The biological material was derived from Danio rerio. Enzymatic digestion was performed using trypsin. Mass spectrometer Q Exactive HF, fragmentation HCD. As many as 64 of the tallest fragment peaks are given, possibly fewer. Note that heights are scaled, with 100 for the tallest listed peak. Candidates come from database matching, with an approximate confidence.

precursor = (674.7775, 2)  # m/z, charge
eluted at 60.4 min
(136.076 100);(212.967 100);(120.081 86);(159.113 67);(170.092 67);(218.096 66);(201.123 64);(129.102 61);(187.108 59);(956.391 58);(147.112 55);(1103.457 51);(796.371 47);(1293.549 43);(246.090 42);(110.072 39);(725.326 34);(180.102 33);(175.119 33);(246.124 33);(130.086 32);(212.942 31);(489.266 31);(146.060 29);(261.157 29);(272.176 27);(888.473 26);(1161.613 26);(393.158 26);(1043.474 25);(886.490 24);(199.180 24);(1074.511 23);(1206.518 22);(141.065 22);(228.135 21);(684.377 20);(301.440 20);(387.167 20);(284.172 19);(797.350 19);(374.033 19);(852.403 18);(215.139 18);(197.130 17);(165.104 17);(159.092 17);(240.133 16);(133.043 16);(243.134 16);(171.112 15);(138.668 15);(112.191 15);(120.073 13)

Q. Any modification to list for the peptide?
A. Yes, list carbamidomethylation on C4.

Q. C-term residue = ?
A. Lysine (K)

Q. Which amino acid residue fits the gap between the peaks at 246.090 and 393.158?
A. The distance between the peaks is 147.068, which fits the residue mass of phenylalanine (F), 147.068.

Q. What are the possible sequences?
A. NMFC[+57.0215]AGFMEGGK
Conf.: 0.99
Other possibilities: none

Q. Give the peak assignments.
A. 120.081 is imm. F | 129.102 is y1-H2O | 130.086 is y1-NH3 | 133.043 is imm. C(cam) | 147.112 is y1 | 187.108 is y2-NH3 | 218.096 is a2 | 246.090 is b2 | 261.157 is y3 | 393.158 is b3 | 725.326 is y7 | 796.371 is y8 | 956.391 is y9 | 1103.457 is y10

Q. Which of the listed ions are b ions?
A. b2 and b3.

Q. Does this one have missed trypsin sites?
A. None.

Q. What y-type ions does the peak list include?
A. y1, y3, y7, y8, y9 and y10.